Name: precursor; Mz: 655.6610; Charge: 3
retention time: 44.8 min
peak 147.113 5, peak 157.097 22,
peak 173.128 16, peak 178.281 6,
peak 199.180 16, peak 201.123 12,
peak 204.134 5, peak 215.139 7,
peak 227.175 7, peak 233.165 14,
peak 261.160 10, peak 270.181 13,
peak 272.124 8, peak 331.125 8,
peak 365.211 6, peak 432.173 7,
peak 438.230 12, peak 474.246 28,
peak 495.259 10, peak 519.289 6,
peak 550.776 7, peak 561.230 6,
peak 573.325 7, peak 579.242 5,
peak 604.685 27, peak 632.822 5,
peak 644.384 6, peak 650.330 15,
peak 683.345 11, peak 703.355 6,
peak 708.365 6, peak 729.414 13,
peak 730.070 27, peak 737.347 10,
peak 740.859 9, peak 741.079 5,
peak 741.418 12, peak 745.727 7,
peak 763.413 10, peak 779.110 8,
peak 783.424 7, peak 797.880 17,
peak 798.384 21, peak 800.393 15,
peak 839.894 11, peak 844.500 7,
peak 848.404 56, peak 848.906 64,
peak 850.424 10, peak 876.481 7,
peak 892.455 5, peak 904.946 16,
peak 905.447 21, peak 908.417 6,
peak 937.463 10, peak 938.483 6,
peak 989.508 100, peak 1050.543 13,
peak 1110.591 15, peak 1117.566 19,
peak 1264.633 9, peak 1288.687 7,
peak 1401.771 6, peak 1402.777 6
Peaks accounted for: {"147.113": "y1 +K", "519.289": "y4 +ERS", "650.330": "y5 +M", "763.413": "y6 +I", "892.455": "y7 +E", "989.508": "y8 +P", "495.259": "y8²⁺", "1117.566": "y9 +Q", "1264.633": "y10 +F", "632.822": "y10²⁺", "683.345": "y11²⁺ +T", "740.859": "y12²⁺ +D", "797.880": "y13²⁺ +N", "904.946": "y15²⁺ +IT", "157.097": "b1 +[Carbamyl]-L", "270.181": "b2 +I", "550.776": "y9-NH3²⁺", "839.894": "y14-NH3²⁺", "331.125": "internal TND", "432.173": "internal TNDT", "798.384": "y13²⁺ M+1", "905.447": "y15²⁺ M+1"}
Hits:
  [Carbamyl]-LITNDTFQPEIMERSK 85%
Modified residues: carbamylation on the N-terminus; Precursor mass error: -3.1 ppm; Intensity explained: 40%; Cleavages seen: 13 of 15; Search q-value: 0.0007; Protein's organism: Homo sapiens; Measured neutral mass: 1963.961 Da; Residues the ladder does not order: E13-S15

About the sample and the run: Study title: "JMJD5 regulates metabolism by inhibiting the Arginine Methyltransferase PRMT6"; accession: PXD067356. The study covers Homo sapiens and Mus musculus. Experimental condition: genotype: JMJD5 catalytically dead mutant. Protease for the digest: trypsin. Instrument used: Orbitrap Fusion Lumos. Fragmentation used: HCD.